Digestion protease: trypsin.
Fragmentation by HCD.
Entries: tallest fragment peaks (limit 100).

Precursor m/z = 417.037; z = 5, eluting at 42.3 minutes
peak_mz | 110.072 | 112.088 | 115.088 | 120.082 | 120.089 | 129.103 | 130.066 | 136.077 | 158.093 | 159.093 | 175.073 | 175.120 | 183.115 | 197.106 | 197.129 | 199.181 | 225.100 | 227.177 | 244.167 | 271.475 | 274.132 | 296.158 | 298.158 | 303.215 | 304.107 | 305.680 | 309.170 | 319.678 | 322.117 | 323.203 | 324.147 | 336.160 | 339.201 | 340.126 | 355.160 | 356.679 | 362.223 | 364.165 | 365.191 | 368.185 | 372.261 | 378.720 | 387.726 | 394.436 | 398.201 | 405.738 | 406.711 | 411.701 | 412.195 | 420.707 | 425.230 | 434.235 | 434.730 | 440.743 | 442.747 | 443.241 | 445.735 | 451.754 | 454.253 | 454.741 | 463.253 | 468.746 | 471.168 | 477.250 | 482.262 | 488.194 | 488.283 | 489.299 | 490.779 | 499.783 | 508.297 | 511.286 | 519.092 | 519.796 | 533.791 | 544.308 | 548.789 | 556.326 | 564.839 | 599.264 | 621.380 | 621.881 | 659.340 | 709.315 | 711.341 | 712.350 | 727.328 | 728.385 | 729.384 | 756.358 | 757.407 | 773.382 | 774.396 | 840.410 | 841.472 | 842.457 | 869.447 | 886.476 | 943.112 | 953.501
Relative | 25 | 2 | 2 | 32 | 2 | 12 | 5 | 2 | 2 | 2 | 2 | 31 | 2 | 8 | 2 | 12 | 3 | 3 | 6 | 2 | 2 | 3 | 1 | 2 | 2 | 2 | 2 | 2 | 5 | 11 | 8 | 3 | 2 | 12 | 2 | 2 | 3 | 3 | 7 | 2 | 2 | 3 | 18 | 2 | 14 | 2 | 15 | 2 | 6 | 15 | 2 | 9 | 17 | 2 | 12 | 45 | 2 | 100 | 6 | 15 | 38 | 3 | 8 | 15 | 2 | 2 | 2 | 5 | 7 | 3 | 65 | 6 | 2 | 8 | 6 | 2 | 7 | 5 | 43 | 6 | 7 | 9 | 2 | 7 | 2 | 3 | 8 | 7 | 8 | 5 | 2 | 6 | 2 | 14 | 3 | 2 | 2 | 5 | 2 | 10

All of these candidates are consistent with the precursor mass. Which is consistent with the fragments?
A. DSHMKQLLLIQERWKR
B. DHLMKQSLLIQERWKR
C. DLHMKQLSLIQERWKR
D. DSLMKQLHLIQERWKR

DSHMKQLLLIQERWKR, listed as A.

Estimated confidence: 0.99
Fragment assignments: 175.120: y1, 303.215: y2, 489.299: y3, 323.203: y4^2, 387.726: y5^2, 451.754: y6^2, 508.297: y7^2, 339.201: y7^3, 564.839: y8^2, 621.380: y9^2, 340.126: b3, 471.168: b4, 599.264: b5, 727.328: b6, 364.165: b6^2, 840.410: b7, 420.707: b7^2, 953.501: b8, 477.250: b8^2, 533.791: b9^2, 158.093: y1-NH3, 757.407: y5-NH3, 378.720: y5-H2O^2, 442.747: y6-H2O^2, 443.241: y6-NH3^2, 499.783: y7-NH3^2, 556.326: y8-NH3^2, 322.117: b3-H2O, 709.315: b6-H2O, 355.160: b6-H2O^2, 411.701: b7-H2O^2, 412.195: b7-NH3^2, 175.073: a2, 197.106: SH-CO internal, 199.181: LL-CO internal, 225.100: SH internal, 227.177: LL internal, 110.072: Imm-H, 112.088: Imm-R-NH3, 159.093: Imm-W, 621.881: y9^2 M+1